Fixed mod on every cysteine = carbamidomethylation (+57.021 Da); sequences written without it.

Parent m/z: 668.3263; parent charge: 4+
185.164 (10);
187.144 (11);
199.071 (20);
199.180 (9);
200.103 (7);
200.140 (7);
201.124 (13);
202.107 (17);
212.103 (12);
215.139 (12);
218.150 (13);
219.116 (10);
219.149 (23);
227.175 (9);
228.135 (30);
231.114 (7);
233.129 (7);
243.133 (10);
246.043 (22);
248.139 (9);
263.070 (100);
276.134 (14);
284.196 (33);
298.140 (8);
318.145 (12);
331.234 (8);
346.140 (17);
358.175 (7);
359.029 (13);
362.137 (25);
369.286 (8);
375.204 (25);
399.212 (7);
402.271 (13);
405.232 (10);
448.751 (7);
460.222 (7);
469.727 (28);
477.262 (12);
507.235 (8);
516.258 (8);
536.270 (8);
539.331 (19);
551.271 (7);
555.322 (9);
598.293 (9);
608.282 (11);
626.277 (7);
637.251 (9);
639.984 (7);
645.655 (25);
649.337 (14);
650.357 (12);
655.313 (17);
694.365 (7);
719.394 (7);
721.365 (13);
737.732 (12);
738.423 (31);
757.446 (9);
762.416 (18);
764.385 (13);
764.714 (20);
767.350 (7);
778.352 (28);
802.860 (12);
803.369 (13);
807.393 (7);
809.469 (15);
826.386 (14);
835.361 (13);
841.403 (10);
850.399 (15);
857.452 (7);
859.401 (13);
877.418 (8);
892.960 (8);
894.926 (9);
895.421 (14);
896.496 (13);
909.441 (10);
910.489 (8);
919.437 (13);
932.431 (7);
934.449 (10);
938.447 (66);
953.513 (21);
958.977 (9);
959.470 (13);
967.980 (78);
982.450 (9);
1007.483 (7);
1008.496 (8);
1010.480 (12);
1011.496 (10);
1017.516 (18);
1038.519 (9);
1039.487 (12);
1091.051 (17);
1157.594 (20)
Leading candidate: DM[Oxidation]VQFVPFRDFN[Deamidated]GFGSAAQHALAK
Chance of being right: 0.90
Also possible: -
Precursor mass error: +2.4 ppm; Bonds covered: 15 of 23; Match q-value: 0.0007; Organism: Ectocarpus siliculosus; Neutral mass: 2669.276 Da
Interpreted peaks:
199.071 b2-64
200.140 y2-18
201.124 y2-17
218.150 y2
263.070 b2
298.140 b3-64
331.234 y3
362.137 b3
375.204 int. VQF
402.271 y4
405.232 y8^2
448.751 y9^2
477.262 y10^2
516.258 int. PFRD
539.331 y5
645.655 y18^3
650.357 y6-17
738.423 y7
778.352 int. PFRDFN[Deamidated]
809.469 y8
859.401 b14^2
896.496 y9
919.437 y17^2
953.513 y10
958.977 y18-18^2
959.470 y18-17^2
967.980 y18^2
1008.496 y19-18^2
1017.516 y19^2
1091.051 y20^2
1157.594 y12

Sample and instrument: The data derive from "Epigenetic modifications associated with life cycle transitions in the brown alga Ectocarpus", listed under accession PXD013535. The sample is from Ectocarpus siliculosus. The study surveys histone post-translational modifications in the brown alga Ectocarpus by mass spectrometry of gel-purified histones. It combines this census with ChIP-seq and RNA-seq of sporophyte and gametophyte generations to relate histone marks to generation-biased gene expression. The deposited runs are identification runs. The sample: strain: Ec32; material: histones from isolated nuclei; extract: acid-extracted histones, SDS-PAGE gel band, protease digest. The proteins were cleaved with trypsin. The peptide ions were fragmented by HCD; the mass spectrometer was Q Exactive HF-X.